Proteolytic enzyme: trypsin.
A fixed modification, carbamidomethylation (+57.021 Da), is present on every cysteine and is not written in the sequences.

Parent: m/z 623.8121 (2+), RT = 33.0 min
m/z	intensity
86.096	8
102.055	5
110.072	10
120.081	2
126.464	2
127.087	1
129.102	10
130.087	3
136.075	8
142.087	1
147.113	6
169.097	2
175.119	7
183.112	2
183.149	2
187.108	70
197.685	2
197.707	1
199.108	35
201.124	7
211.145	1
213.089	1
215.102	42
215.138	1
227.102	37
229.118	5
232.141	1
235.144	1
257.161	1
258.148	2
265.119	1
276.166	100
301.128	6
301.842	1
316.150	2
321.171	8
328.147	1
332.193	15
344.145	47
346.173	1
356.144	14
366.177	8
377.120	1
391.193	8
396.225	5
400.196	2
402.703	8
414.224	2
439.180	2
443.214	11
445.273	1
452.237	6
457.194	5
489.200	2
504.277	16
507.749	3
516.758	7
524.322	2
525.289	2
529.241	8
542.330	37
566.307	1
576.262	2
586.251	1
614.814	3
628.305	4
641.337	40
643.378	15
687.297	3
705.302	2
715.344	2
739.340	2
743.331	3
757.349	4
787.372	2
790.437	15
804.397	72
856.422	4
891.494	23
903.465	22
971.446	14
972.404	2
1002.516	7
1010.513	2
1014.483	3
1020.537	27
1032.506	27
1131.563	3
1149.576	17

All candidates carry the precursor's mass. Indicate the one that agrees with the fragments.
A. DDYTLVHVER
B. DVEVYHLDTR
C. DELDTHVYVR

It is B, DVEVYHLDTR. The b and y ion matches total 2 for A, 18 for B and 3 for C.

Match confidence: 90%
Fragment ions:
- y2, 276.166
- y6, 804.397
- a2, 187.108
- b3, 344.145
- b2, 215.102
- y5, 641.337
- y8, 1032.506
- y7, 903.465
- y4, 504.277
- b8, 971.446
- b4, 443.214
- H immonium, 110.072
- L/I immonium, 86.096
- y6^2, 402.703
- int. EVYH, 529.241
- Y immonium, 136.075
- y3, 391.193
- y5^2, 321.171
- int. HLD, 366.177
- y1, 175.119
- int. VE-CO, 201.124
- y8^2, 516.758
- int. YH, 301.128
- y7^2, 452.237
- E immonium, 102.055
- int. VE, 229.118
- b7, 856.422
- y8-H2O^2, 507.749
- b6, 743.331
- y6-NH3, 787.372
- int. VYH, 400.196
- a6, 715.344
- a3, 316.150